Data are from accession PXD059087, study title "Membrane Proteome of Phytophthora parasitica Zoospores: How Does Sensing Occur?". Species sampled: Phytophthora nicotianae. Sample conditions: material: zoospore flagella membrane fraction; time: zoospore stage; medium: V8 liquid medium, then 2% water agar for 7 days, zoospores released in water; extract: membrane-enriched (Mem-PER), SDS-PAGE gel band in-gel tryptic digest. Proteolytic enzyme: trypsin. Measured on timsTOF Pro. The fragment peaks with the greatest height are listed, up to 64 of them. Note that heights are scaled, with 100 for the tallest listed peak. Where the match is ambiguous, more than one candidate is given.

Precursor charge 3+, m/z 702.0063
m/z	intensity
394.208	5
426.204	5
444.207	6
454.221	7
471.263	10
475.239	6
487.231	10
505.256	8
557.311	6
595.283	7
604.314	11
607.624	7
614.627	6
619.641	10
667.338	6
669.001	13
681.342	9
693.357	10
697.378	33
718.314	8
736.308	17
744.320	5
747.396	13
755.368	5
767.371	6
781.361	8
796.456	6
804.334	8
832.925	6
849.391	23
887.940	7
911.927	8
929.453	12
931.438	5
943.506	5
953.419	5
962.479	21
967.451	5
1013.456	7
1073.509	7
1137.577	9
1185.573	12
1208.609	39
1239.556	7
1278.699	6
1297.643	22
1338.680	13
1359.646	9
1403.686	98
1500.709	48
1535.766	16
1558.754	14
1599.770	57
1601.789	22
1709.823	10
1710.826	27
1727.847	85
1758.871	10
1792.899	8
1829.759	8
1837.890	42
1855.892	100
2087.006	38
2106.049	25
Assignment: TFQQVYEAGHM(ox)VPLDQPK (strong)
Modifications: oxidation on M11 | Chemical formula: C94H142N24O29S | Calculated monoisotopic mass: 2103.0095 Da | Intensity explained: 46% | Bond coverage: 10 of 17 | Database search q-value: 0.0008 | Cleavage: one end was not made by the enzyme | Order not fixed by the main ion series: T1-F2, G9-H10, P13-K18
Assignments: 487.23 b4-18 | 604.31 b5 | 697.38 y6 | 744.32 b13-17^2 | 767.37 b6 | 796.46 y7 | 943.51 y8 | 967.45 b8 | 1137.58 y10 | 1208.61 y11 | 1500.71 y13 | 1599.77 y14 | 1709.82 y15-18 | 1710.83 y15-17 | 1727.85 y15 | 1837.89 y16-18 | 1855.89 y16